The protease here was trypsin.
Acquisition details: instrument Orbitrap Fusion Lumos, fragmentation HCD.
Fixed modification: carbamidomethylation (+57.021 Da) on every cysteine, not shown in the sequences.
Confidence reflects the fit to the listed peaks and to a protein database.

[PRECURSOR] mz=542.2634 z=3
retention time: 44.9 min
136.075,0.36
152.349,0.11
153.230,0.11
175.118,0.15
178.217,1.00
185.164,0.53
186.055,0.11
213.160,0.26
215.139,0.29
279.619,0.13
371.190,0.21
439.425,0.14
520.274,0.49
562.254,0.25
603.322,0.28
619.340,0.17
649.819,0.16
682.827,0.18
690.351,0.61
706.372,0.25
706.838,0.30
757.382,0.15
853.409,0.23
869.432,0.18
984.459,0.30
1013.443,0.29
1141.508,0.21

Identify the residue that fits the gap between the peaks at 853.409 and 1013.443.
Observed difference: 160.034. Matching residue: cysteine (C) with carbamidomethylation. Residue mass: 160.031.

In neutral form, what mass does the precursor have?
1623.768 Da = 3 × (m/z − 1.00728).

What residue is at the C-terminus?
That is arginine (R).

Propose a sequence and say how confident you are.
IEQIQCYSAK[+114.0429]DR
Confidence: 0.99

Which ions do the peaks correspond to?
136.075 immonium Y | 175.118 y1 | 215.139 a2 | 371.190 b3 | 562.254 y8-H2O 2+ | 603.322 y4 | 682.827 y10-H2O 2+ | 690.351 y5 | 853.409 y6 | 1013.443 y7 | 1141.508 y8

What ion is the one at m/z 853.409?
Assignment for m/z 853.409: y6, i.e. the last 6 residues (YSAKDR), charge 1+.

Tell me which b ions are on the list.
b3.

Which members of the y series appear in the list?
y1, y4, y5, y6, y7 and y8.

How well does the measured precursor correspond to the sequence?
The computed m/z is 542.2631; the error is therefore +0.5 ppm.